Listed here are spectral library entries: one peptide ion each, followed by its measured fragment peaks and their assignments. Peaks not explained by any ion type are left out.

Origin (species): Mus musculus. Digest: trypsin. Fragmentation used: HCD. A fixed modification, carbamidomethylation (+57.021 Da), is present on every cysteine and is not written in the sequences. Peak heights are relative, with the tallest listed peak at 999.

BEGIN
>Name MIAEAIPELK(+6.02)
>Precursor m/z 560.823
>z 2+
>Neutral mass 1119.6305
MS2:
[102.055,16] [imm(E)] [104.053,190] [imm(M)] [135.122,54] [y1-H2O+] [136.106,22] [y1-NH3+] [153.133,38] [y1+] [157.134,46] [int IA-CO] [173.092,38] [int AE-CO] [185.128,31] [int IA] [199.108,31] [int PE-CO] [201.087,136] [int AE]
[217.137,999] [a2+] [227.103,214] [int PE] [245.132,158] [b2+] [248.206,25] [y2-H2O+] [266.217,233] [y2+] [272.124,198] [int AEA] [314.171,12] [int IAE] [316.169,32] [b3+] [340.187,174] [int IPE] [377.249,35] [y3-H2O+]
[385.208,51] [int IAEA] [395.260,20] [y3+] [453.270,11] [int IPEL] [474.301,32] [y4-H2O+] [492.313,625] [y4+] [605.396,28] [y5+] [676.434,53] [y6+] [787.466,12] [y7-H2O+] [805.477,40] [y7+] [876.513,113] [y8+]
END
Posterior probability: 99%